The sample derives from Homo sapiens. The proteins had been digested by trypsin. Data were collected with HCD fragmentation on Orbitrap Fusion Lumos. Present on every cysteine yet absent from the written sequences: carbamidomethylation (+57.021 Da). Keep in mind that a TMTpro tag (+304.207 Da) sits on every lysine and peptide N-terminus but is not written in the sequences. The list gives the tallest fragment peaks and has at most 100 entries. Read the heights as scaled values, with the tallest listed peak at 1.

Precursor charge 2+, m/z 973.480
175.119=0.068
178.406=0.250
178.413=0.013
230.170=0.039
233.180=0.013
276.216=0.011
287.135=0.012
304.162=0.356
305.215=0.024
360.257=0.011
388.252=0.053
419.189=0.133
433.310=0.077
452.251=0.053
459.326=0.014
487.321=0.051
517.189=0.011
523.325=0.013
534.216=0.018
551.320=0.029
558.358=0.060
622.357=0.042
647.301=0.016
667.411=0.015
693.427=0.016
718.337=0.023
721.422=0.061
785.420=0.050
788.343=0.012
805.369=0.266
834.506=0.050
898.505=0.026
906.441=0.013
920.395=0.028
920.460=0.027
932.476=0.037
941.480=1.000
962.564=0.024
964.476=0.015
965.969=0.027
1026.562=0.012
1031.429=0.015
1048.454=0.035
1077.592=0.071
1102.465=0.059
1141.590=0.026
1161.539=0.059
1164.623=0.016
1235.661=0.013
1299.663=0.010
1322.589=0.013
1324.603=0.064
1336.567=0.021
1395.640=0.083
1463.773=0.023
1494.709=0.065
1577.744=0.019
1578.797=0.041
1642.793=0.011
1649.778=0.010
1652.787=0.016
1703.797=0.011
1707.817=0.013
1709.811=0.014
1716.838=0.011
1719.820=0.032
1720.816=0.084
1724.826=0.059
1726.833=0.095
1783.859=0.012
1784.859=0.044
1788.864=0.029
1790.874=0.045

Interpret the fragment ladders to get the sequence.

A precursor at m/z 973.480 with charge 2+ means a neutral mass of 1944.945 Da.

y series | from C-terminus | start H2O + H+ (19.018):
y1 175.119: +156.101 = R
y2 304.162: +129.043 = E
y3 419.189: +115.027 = D
y4 534.216: +115.027 = D
y5 647.301: +113.085 = L/I
y6 718.337: +71.036 = A
y7 805.369: +87.032 = S
y8 920.395: +115.026 = D
y9 1048.454: +128.059 = Q
y10 1161.539: +113.085 = L/I
y11 1324.603: +163.064 = Y
y12 1395.640: +71.037 = A
y13 1494.709: +99.069 = V
From the final y ion to the full peptide (MH+): 451.24 = M(+15.99) with the terminal +304.21

With a proton (1.007) as the starting point, the b ladder from the N-terminus reads:
b1 452.251: +451.244 = M(+15.99) with the terminal +304.21
b2 551.320: +99.069 = V
b3 622.357: +71.037 = A
b4 785.420: +163.063 = Y
b5 898.505: +113.085 = L/I
b6 1026.562: +128.057 = Q
b7 1141.590: +115.028 = D
b9 1299.663: +158.073 = tentatively A + S, or G + T, order unknown
b? 1642.793: +343.130 = a stretch that the mass alone does not identify
Whole peptide (MH+, less water) minus the last b ion: 285.15 = tentatively E + R, or V + W, order unknown

With a calculated mass of 1944.942 Da, M[+15.9949]VAYLQDSALDDER is the matched peptide. These steps cannot tell L from I.

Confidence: 99%
Ions assigned: [(941.480, "p-64(2+)"), (304.162, "y2"), (805.369, "y7"), (419.189, "y3"), (1395.640, "y12"), (1077.592, "b7-64"), (175.119, "y1"), (1494.709, "y13"), (1324.603, "y11"), (721.422, "b4-64"), (558.358, "b3-64"), (1161.539, "y10"), (452.251, "b1"), (487.321, "b2-64"), (785.420, "b4"), (834.506, "b5-64"), (622.357, "b3"), (1578.797, "b12-64"), (1048.454, "y9"), (551.320, "b2"), (920.395, "y8"), (898.505, "b5"), (1141.590, "b7"), (962.564, "b6-64"), (305.215, "tag ion"), (718.337, "y6"), (1463.773, "b11-64"), (534.216, "y4"), (1164.623, "b8-64"), (647.301, "y5"), (1031.429, "y9-17"), (964.476, "p-18(2+)"), (523.325, "a2"), (1235.661, "b9-64"), (287.135, "y2-17"), (1026.562, "b6"), (788.343, "y7-17"), (1642.793, "b12"), (517.189, "y4-17"), (1299.663, "b9")]